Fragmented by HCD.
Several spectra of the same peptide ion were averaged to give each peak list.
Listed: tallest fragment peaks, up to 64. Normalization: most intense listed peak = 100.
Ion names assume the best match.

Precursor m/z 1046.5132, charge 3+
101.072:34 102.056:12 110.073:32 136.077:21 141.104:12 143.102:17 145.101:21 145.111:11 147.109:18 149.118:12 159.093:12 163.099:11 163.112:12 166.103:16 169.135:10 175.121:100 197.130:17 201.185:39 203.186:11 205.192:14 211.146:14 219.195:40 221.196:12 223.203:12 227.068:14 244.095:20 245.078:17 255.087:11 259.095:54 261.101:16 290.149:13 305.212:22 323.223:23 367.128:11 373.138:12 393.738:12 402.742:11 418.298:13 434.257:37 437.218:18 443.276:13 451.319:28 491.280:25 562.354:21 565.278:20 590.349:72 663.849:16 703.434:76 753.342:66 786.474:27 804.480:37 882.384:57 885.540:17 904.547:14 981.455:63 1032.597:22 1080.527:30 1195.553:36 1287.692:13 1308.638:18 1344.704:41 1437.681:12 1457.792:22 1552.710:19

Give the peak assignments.
175.121 -> y1 +R; 290.149 -> y2 +D; 437.218 -> y3 +F; 565.278 -> y4 +Q; 753.342 -> y6 +GM; 882.384 -> y7 +E; 981.455 -> y8 +V; 1080.527 -> y9 +V; 1195.553 -> y10 +D; 1308.638 -> y11 +L; 1437.681 -> y12 +E; 1552.710 -> y13 +D; 786.474 -> b5; 885.540 -> b6 +V; 1287.692 -> b10; 1344.704 -> b11 +G; 1457.792 -> b12 +L; 373.138 -> QDE internal; 101.072 -> imm Q; 102.056 -> imm E; 305.212 -> tag ion

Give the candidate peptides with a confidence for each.
(+304.21)-E(-18.01)GVITVEDGTGLQDELDVVEGMQFDR, probability 99%